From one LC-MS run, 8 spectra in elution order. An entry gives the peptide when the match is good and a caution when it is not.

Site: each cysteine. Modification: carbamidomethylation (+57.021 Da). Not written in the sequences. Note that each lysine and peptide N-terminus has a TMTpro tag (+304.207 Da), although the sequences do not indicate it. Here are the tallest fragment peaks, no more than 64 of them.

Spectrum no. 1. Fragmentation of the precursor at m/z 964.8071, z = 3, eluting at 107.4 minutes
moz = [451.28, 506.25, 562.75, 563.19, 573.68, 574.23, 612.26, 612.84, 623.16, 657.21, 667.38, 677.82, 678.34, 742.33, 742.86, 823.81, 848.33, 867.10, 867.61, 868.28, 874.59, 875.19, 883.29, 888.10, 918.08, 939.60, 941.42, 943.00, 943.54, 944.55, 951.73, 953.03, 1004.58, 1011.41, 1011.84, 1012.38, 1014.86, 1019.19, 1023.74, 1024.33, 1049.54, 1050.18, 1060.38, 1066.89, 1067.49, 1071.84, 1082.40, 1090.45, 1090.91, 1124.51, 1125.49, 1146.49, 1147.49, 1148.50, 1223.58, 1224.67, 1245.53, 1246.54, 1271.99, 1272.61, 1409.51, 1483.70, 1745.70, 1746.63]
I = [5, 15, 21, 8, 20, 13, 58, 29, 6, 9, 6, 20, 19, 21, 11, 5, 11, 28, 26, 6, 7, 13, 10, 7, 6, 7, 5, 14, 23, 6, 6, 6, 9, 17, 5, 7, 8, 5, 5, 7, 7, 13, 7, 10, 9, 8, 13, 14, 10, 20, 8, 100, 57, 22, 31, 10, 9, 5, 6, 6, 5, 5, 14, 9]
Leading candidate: DNSNLYLVMEYVPGGEM(ox)FSHLR with an M+1 precursor
Reliability: very likely
Chemical formula: C122[13C]7H196N30[15N]2O39S2 | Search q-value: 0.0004 | Observed mass: 2891.399 Da (M+1 peak) | Order taken from the database: D1-L5, G14-R22
Matched peaks: 1049.54 y9+, 1146.49 y10+, 573.68 y10++, 1245.53 y11+, 623.16 y11++, 848.33 b5+, 1011.41 b6+, 1124.51 b7+, 562.75 b7++, 1223.58 b8+, 612.26 b8++, 677.82 b9++, 1483.70 b10+, 742.33 b10++, 823.81 b11++, 1745.70 b12+, 506.25 a2+, 1125.49 b7+ iso1, 1147.49 y10+ iso1, 1224.67 b8+ iso1, 1246.54 y11+ iso1, 1746.63 b12+ iso1

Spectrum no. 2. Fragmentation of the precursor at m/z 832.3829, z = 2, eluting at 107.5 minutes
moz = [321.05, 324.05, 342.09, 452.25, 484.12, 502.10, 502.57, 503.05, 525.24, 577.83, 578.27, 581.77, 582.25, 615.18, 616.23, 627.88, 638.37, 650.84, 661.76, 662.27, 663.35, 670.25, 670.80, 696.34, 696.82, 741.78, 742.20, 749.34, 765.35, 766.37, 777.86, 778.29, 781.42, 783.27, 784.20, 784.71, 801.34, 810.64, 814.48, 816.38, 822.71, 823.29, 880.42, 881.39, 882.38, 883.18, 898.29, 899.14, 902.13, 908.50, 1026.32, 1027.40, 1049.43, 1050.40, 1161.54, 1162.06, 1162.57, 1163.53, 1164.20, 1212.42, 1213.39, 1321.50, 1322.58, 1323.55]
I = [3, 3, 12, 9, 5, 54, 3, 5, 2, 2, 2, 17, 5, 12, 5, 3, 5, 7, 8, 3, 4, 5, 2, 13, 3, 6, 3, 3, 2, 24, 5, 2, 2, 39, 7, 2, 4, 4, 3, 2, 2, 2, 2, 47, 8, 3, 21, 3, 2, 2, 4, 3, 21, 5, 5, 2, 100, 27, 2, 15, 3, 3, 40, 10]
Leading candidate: FWQDPALCCY
Reliability: near certain
Chemical formula: C70[13C]7H107N15[15N]2O20S2 | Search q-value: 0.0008 | Protein match: Extracellular matrix protein 1 (ECM1, A0A5K1UPK1) | Observed mass: 1662.751 Da | Order taken from the database: P5-A6, C9-Y10
Matched peaks: 342.09 y2+, 502.10 y3+, 615.18 y4+, 783.27 y6+, 898.29 y7+, 1026.32 y8+, 1212.42 y9+, 452.25 b1+, 638.37 b2+, 766.37 b3+, 881.39 b4+, 1049.43 b6+, 1162.57 b7+, 1322.58 b8+, 324.05 y2-H2O+, 484.12 y3-H2O+, 749.34 b3-NH3+, 823.29 p-H2O++, 616.23 y4+ iso1, 784.20 y6+ iso1, 882.38 b4+ iso1, 899.14 y7+ iso1, 1027.40 y8+ iso1, 1050.40 b6+ iso1, 1163.53 b7+ iso1, 1213.39 y9+ iso1, 1323.55 b8+ iso1

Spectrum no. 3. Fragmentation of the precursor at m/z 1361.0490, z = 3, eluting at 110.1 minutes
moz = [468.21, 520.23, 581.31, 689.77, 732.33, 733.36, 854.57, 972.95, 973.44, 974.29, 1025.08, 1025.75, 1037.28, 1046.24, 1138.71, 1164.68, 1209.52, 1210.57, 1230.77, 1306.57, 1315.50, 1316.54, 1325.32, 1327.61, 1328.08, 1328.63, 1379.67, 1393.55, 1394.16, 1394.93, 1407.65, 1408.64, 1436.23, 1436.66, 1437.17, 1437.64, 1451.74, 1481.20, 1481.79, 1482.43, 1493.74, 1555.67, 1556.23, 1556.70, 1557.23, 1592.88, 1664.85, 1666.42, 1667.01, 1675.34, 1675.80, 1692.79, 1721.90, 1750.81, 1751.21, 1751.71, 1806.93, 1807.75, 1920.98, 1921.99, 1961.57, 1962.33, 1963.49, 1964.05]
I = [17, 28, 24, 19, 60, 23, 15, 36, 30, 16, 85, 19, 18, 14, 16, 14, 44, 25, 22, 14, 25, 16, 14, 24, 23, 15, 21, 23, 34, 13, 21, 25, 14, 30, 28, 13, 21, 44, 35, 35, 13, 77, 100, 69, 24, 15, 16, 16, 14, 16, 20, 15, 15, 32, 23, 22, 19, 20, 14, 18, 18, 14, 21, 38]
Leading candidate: YLPEVMGDGLANQINNPEVEVDITKPDMTIR with an M+1 precursor
Reliability: likely
Other candidates: YLPEVMGDGLANQIN(deam)NPEVEVDITKPDMTIR (long shot); YLPEVMGDGLAN(deam)QINNPEVEVDITKPDMTIR (long shot)
Deamidation and a 13C precursor both add about 1 Da.
Observed mass: 4080.125 Da (M+1 peak)
Matched peaks for the first candidate: 520.23 y4+, 732.33 y6+, 1164.68 y7+, 1592.88 y11+, 1721.90 y12+, 1315.50 y20++, 1407.65 y22++, 1436.66 y23++, 1750.81 y29++, 1806.93 y30++, 468.21 b1+, 581.31 b2+, 1209.52 b8+, 1379.67 b10+, 1692.79 b13+, 1408.64 b23++, 1675.34 b25++, 1675.80 b13-NH3+, 1664.85 a13+, 1493.74 y10+ or y24++, 733.36 y6+ iso1, 1210.57 b8+ iso1

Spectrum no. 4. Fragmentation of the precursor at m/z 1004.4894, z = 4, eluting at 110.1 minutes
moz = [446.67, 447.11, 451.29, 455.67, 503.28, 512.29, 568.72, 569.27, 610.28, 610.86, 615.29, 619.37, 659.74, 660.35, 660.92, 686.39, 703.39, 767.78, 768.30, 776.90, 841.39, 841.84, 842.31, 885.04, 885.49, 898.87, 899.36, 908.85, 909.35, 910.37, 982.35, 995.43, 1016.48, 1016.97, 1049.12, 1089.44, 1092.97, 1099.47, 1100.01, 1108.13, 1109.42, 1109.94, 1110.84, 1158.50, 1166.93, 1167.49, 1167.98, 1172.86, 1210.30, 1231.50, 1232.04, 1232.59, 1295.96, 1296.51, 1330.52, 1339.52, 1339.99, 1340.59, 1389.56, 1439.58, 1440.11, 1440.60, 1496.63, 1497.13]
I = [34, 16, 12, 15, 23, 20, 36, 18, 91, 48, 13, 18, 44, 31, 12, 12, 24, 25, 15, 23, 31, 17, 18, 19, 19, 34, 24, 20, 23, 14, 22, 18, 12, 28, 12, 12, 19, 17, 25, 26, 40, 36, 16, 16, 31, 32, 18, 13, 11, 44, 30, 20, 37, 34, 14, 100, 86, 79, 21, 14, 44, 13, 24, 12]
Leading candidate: YFAHSILTVSEEDWNTGETYTCVVAHEALPNR with an M+1 precursor
Reliability: toss-up
Other candidates: YFAHSILTVSEEDWNTGETYTCVVAHEALPN(deam)R (toss-up)
Deamidation and a 13C precursor both add about 1 Da.
Observed mass: 4013.928 Da (M+1 peak)
Matched peaks for the first candidate: 909.35 y16++, 1016.97 y18++, 1109.42 y19++, 1167.49 y20++, 1231.50 y21++, 1295.96 y22++, 1339.52 y23++, 1389.56 y24++, 1440.11 y25++, 615.29 b2+, 686.39 b3+, 455.67 b5++, 512.29 b6++, 568.72 b7++, 619.37 b8++, 776.90 b11++, 841.39 b12++, 898.87 b13++, 1049.12 b15++, 1099.47 b16++, 1172.86 b28+++

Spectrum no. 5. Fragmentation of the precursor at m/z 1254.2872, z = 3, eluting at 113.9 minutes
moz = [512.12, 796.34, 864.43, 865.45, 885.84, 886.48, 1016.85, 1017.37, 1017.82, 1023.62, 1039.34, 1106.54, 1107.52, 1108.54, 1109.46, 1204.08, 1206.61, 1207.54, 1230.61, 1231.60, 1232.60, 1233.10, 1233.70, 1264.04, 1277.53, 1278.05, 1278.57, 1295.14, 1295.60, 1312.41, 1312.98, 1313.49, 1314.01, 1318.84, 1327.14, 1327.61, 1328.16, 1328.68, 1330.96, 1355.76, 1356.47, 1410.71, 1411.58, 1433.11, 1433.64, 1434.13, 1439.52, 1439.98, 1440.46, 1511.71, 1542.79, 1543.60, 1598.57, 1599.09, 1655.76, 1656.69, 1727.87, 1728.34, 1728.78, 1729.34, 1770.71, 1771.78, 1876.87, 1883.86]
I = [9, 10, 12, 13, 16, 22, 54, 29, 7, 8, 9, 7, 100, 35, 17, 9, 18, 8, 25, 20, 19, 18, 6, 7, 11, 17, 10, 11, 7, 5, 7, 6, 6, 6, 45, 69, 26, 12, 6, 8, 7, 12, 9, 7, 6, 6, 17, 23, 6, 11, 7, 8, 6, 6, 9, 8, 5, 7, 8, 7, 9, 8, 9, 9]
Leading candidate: YRGDQDATMSILDISMM(ox)TGFVPDTDDLK with an M+1 precursor
Reliability: toss-up
Other candidates: YRGDQDATMSILDISM(ox)MTGFVPDTDDLK with an M+1 precursor (long shot)
Too few site-determining ions to place the modification firmly.
Observed mass: 3759.840 Da (M+1 peak)
Matched peaks for the first candidate: 1107.52 y7+, 1206.61 y8+, 1410.71 y10+, 1511.71 y11+, 1876.87 y14+, 796.34 b4+, 1039.34 b6+, 1542.79 b11+, 1655.76 b12+, 1770.71 b13+, 885.84 b13++, 1883.86 b14+, 1204.08 b19++, 1278.05 b20++, 1327.61 b21++, 1433.11 b23++, 1599.09 b26++, 1108.54 y7+ iso1, 1207.54 y8+ iso1, 1543.60 b11+ iso1, 1656.69 b12+ iso1

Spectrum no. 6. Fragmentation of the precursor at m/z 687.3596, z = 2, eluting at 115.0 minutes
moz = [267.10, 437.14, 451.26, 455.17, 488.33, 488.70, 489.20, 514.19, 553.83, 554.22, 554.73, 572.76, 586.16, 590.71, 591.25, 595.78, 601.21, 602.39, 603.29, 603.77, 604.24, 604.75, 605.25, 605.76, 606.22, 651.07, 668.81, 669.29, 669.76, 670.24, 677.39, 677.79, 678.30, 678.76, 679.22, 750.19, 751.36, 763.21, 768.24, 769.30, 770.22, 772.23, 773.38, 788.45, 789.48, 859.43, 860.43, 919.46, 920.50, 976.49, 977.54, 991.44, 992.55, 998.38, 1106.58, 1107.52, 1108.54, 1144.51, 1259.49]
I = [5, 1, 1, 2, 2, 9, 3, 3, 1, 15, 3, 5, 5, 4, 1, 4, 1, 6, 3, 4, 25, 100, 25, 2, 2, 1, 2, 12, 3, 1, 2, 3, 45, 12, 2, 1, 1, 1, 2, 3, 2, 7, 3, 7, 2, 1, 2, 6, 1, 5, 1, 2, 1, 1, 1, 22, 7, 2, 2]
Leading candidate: ALIGEMGMTF
Reliability: near certain
Chemical formula: C55[13C]7H101N11[15N]2O17S2 | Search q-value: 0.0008 | Observed mass: 1372.705 Da | Order taken from the database: A1-L2, G4-E5, T9-F10
Matched peaks: 267.10 y2+, 455.17 y4+, 586.16 y5+, 772.23 y7+, 489.20 b2+, 602.39 b3+, 788.45 b5+, 919.46 b6+, 976.49 b7+, 1107.52 b8+, 678.30 p-H2O++, 603.29 b3+ iso1, 773.38 y7+ iso1, 789.48 b5+ iso1, 920.50 b6+ iso1, 977.54 b7+ iso1, 1108.54 b8+ iso1

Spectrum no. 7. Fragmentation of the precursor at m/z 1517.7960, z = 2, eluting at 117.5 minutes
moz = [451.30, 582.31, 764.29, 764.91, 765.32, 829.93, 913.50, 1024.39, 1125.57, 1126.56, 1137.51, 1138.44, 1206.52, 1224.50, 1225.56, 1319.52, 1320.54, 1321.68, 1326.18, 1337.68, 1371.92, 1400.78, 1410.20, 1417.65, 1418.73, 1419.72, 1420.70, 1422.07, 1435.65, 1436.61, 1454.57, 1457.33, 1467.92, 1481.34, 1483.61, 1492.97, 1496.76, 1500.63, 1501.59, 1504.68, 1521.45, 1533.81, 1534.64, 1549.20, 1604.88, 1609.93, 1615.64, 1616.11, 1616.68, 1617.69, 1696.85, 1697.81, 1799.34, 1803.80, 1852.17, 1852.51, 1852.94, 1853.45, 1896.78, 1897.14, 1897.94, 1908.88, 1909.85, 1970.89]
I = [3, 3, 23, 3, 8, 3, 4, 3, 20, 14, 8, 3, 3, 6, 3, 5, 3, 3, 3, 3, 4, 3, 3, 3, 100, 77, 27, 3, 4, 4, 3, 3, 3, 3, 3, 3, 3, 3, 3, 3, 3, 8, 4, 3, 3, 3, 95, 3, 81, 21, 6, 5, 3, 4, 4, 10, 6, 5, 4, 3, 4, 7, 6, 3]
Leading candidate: SQEDPYLSIYDPPVPDFAIMK with an M+1 precursor
Reliability: near certain
Chemical formula: C128[13C]14H215N25[15N]4O41S | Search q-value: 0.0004 | Protein match: Mannose-6-phosphate isomerase (MPI, G7MYC5) | Observed mass: 3033.577 Da (M+1 peak) | Order taken from the database: S1-D4, P5-Y6, P13-V14, P15-D16, F17-I19
Matched peaks: 451.30 y1+, 582.31 y2+, 913.50 y5+, 1125.57 y7+, 1321.68 y9+, 1418.73 y10+, 1533.81 y11+, 1696.85 y12+, 764.29 b4+, 1024.39 b6+, 1137.51 b7+, 1224.50 b8+, 1337.68 b9+, 1500.63 b10+, 1615.64 b11+, 1908.88 b14+, 1400.78 y10-H2O+, 1206.52 b8-H2O+, 1319.52 b9-H2O+, 1483.61 b10-NH3+, 1126.56 y7+ iso1, 1138.44 b7+ iso1, 1225.56 b8+ iso1, 1419.72 y10+ iso1, 1501.59 b10+ iso1, 1534.64 y11+ iso1, 1697.81 y12+ iso1, 1909.85 b14+ iso1

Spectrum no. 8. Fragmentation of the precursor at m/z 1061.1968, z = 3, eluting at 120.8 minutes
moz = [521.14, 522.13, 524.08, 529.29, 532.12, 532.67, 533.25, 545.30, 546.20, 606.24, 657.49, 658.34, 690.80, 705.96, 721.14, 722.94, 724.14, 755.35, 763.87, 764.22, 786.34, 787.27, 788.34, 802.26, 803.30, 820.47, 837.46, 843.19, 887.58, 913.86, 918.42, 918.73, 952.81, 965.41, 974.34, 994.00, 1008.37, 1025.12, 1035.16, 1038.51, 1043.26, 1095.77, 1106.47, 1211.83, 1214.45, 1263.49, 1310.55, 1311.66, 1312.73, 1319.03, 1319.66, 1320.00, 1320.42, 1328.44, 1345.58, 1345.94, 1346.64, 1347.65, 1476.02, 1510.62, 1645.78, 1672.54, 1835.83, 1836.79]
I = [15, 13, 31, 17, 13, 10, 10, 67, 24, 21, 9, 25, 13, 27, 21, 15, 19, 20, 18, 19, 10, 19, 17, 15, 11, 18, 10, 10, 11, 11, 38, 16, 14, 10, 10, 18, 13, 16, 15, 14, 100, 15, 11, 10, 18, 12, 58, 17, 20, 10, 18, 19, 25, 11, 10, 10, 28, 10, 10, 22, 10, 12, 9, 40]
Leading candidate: EIMASEVFVSFQYPEFSVELPN(deam)TGR
Reliability: likely
Observed mass: 3180.569 Da
Matched peaks: 545.30 y5+, 658.34 y6+, 787.27 y7+, 1346.64 y12+, 755.35 y13++, 965.41 b6+, 1310.55 b9+, 1835.83 b13+, 918.42 b13++, 1319.66 b20++, 1476.02 b23++, 529.29 b2-H2O+, 546.20 y5+ iso1, 1311.66 b9+ iso1, 1347.65 y12+ iso1

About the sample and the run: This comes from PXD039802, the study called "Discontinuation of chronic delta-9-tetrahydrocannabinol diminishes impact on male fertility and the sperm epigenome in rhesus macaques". The sample is from Macaca mulatta. Recorded for this sample: run type: fraction series; material: seminal fluid; mixed conditions: pre-THC, moderate THC, heavy THC and post-discontinuation samples plus pooled reference. The peptides result from digestion with trypsin. The experiment used Orbitrap Fusion as its mass spectrometer. Expect fragment mass errors of up to 0.5 m/z.